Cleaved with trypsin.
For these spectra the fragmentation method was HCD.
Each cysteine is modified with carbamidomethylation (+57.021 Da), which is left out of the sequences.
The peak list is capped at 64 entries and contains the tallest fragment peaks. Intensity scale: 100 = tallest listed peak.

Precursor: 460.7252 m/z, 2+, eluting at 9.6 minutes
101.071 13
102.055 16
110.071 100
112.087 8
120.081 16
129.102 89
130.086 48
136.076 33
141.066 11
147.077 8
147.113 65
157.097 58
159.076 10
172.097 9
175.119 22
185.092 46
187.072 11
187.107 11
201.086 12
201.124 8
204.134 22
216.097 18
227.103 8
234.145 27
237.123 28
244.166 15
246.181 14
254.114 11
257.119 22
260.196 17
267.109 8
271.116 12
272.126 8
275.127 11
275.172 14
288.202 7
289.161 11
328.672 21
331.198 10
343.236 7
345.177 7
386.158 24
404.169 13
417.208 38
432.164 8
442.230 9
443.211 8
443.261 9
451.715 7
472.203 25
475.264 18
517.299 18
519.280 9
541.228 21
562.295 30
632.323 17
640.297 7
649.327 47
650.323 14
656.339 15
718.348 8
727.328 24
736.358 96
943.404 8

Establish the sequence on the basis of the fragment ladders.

A precursor at m/z 460.7252 with charge 2+ means a neutral mass of 919.436 Da.

y series, C-terminal end first, starting from the mass of water plus a proton (19.018):
y1 175.119: +156.101 = R
y 289.161: +114.042 = tentatively N, or G + G
y 475.264: +186.103 = a gap that fits S + V (order open)
y 562.295: +87.031 = S
y 649.327: +87.032 = S
y 736.358: +87.031 = S
Last y ion to MH+: 184.09 = a gap that fits P + S (order open)

b ladder as read from the N-terminus, with a proton (1.007) as the base:
b2 185.092: +184.085 = a gap that fits P + S (order open)
b3 272.126: +87.034 = S

Together the steps give {184.085}SSS{186.103}{114.042}R, with each open stretch written as its mass.

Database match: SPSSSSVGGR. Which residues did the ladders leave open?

SP accounts for the 184.085 gap (calc. 184.085).
SV accounts for the 186.103 gap (calc. 186.100).
GG accounts for the 114.042 gap (calc. 114.043).
Total: 919.436 Da calculated, 919.436 Da from the precursor.

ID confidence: 99%
Peak labels:
736.358	y8+
157.097	a2+
649.327	y7+
185.092	b2+
417.208	y9++
562.295	y6+
175.119	y1+
475.264	y5+
289.161	y3+
254.114	b3-H2O+
112.087	imm R-NH3
718.348	y8-H2O+
272.126	b3+
451.715	precursor-H2O++